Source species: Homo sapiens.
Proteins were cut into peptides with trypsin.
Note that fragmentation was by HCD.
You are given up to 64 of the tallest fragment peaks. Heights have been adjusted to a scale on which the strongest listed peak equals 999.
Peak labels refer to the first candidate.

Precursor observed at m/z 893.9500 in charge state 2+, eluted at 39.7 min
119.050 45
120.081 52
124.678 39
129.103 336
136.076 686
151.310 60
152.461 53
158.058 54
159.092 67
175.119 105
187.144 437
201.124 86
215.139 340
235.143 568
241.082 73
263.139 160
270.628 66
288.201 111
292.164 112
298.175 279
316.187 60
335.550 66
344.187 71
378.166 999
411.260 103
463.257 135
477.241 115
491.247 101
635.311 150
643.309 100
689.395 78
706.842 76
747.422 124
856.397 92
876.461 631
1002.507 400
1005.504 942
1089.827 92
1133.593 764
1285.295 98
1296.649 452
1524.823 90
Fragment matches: Y immonium at 136.076 | y1 at 175.119 | a2 at 235.143 | b2 at 263.139 | y2 at 288.201 | int. YK at 292.164 | b3 at 378.166 | a4 at 463.257 | b4 at 491.247 | y6 at 747.422 | y7 at 876.461 | y8 at 1005.504 | y9 at 1133.593 | y10 at 1296.649
Best match: YVDLYKEQ(deam)LMSQIR, weak; or YVDLYKEQLMSQ(deam)IR, very weak
Same sequence; the site is what is uncertain.